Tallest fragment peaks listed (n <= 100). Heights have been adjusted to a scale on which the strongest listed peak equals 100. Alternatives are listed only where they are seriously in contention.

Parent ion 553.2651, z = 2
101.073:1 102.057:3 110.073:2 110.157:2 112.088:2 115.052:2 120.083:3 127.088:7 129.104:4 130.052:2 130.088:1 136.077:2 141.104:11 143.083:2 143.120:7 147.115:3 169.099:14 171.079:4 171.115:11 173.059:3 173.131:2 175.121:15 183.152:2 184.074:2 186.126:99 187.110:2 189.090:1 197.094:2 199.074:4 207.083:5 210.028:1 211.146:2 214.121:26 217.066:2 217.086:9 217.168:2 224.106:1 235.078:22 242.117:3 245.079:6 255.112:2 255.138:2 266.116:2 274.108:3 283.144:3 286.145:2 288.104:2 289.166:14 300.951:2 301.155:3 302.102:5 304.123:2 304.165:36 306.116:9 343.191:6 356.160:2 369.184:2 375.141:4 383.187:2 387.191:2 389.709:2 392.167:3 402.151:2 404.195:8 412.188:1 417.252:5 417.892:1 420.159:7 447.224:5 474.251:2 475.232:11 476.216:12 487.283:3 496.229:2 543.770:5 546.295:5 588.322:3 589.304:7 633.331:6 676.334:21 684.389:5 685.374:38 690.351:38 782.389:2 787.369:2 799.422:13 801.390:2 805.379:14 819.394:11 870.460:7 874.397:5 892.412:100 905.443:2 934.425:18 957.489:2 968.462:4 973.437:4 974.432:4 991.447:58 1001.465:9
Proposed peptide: NVSESLGDER
Estimated confidence: 0.99
Next best: -
Modified residues: none; Molecular formula: C43H72N14O20; Calculated monoisotopic mass: 1104.5047 Da; Mass error: +9.9 ppm; Explained intensity: 49%; Neutral mass: 1104.516 Da; Stretches of unproven order: N1-V2, G7-D8
Interpreted peaks: imm E 102.057; imm R-NH3 112.088; int LG-CO 143.120; int VS-H2O 169.099; int LG 171.115; int GD 173.059; y1 175.121; a2 186.126; int VS 187.110; int SE-CO 189.090; b2-NH3 197.094; int SE-H2O 199.074; b2 214.121; int SE 217.086; int DE 245.079; b3-H2O 283.144; y5-H2O 2+ 286.145; b3 301.155; int GDE 302.102; y2 304.165; int ESLG 387.191; b4-H2O 412.188; y4 476.216; y5 589.304; y6 676.334; y7-H2O 787.369; y7 805.379; y8-H2O 874.397; y8 892.412

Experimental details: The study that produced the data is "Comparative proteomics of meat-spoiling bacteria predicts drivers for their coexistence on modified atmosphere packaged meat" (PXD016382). Peptides were produced with trypsin as the protease. Instrument = Q Exactive HF-X; fragmentation = HCD.